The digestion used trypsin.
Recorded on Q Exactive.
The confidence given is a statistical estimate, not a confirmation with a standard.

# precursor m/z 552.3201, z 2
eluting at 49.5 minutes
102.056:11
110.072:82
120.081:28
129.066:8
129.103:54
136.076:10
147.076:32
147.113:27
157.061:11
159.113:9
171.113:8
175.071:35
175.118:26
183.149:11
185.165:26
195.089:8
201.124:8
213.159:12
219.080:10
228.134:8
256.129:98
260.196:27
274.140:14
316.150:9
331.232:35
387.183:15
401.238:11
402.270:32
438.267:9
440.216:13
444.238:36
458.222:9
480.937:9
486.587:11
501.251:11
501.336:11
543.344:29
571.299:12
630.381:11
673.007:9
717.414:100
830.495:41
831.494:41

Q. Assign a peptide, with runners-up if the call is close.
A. SSVLSEVAALK - confident

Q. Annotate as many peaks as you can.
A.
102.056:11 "Imm-E"
110.072:82 "unassigned"
120.081:28 "unassigned"
129.066:8 "unassigned"
129.103:54 "y1-H2O"
136.076:10 "unassigned"
147.076:32 "a2"
147.113:27 "y1"
157.061:11 "b2-H2O"
159.113:9 "unassigned"
171.113:8 "VA internal"
175.071:35 "b2"
175.118:26 "unassigned"
183.149:11 "unassigned"
185.165:26 "VL-CO internal"
195.089:8 "unassigned"
201.124:8 "LS internal"
213.159:12 "VL internal"
219.080:10 "unassigned"
228.134:8 "unassigned"
256.129:98 "b3-H2O"
260.196:27 "y2"
274.140:14 "b3"
316.150:9 "SEV internal"
331.232:35 "y3"
387.183:15 "unassigned"
401.238:11 "unassigned"
402.270:32 "y4"
438.267:9 "unassigned"
440.216:13 "unassigned"
444.238:36 "unassigned"
458.222:9 "unassigned"
480.937:9 "unassigned"
486.587:11 "unassigned"
501.251:11 "unassigned"
501.336:11 "y5"
543.344:29 "unassigned"
571.299:12 "unassigned"
630.381:11 "y6"
673.007:9 "unassigned"
717.414:100 "y7"
830.495:41 "y8"
831.494:41 "y8 isotope"

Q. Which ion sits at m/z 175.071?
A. Ion: b2. m/z: 175.071. Corresponds to the first 2 residues (SS), charge 1+.